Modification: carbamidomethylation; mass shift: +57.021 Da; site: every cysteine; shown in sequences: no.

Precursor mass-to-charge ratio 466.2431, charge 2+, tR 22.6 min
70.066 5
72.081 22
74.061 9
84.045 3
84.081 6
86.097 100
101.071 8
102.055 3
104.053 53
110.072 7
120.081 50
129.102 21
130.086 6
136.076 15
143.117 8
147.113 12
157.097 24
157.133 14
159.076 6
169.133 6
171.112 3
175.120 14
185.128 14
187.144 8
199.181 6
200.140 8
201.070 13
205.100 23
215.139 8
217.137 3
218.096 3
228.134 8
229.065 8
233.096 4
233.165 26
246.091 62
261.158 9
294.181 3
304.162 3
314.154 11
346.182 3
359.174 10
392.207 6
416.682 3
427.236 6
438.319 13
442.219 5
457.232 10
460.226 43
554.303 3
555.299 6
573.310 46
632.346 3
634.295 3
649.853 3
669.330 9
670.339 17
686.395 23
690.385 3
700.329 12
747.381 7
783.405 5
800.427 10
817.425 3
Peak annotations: 175.120 y1, 346.182 y3, 460.226 y4, 573.310 y5, 686.395 y6, 246.091 b2, 359.174 b3, 442.219 y4-H2O, 783.405 y7-NH3, 392.207 y7-NH3++, 229.065 b2-NH3, 218.096 a2, 457.232 prec-H2O++, 200.140 internal NI-CO, 228.134 internal NI, 86.097 L/I immonium, 104.053 M immonium
Call: MNILNNGR
Estimated confidence: secure, 99%
Monoisotopic mass: 930.4705 Da; Precursor error: +1.2 ppm; Bond coverage: 5 of 7; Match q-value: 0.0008; Protein: Very long-chain specific acyl-CoA dehydrogenase, mitochondrial (PSYICH_LOCUS4411, A0A9P0CMP5); Residues: 310-317; Peptide ends: one end was not made by the enzyme; Order taken from the database: M1-N2, N6-G7

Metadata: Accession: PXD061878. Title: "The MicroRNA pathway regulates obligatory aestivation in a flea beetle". Species sampled: Psylliodes chrysocephalus. Recorded for this sample: material: whole body, adult females (pool of 4). The digestion used trypsin. Acquisition details: instrument Q Exactive, fragmentation HCD.